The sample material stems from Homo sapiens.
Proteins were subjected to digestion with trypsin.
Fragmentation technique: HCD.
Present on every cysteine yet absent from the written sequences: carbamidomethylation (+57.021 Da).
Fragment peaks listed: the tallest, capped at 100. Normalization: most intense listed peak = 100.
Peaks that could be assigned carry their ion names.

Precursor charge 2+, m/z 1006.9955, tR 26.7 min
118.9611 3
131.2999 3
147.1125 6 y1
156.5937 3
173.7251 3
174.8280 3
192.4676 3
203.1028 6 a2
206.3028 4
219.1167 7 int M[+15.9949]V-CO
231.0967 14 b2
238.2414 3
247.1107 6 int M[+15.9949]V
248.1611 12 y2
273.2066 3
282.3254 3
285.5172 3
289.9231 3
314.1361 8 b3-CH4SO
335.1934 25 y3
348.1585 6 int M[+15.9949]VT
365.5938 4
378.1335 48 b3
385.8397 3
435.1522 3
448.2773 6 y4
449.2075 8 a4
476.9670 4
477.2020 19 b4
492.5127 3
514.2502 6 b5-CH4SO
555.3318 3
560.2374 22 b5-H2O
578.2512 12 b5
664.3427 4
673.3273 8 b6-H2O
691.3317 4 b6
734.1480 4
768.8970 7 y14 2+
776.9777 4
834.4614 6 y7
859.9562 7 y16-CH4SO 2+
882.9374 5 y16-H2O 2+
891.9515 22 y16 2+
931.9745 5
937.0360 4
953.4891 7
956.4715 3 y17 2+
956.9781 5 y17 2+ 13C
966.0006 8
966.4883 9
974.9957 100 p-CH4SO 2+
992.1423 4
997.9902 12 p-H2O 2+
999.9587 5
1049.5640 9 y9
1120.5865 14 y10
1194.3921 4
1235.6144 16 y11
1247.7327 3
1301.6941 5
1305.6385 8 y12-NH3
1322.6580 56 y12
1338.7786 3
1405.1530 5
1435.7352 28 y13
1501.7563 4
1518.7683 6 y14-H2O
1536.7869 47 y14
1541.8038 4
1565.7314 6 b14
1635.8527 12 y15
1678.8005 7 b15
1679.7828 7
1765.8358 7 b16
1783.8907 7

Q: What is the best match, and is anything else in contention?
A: {"TEM[+15.9949]VTISDASQRTEISTK": "99%"}

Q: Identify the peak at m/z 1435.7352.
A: The peak at m/z 1435.7352 is assigned to y13, which represents the last 13 residues (ISDASQRTEISTK), charge 1+.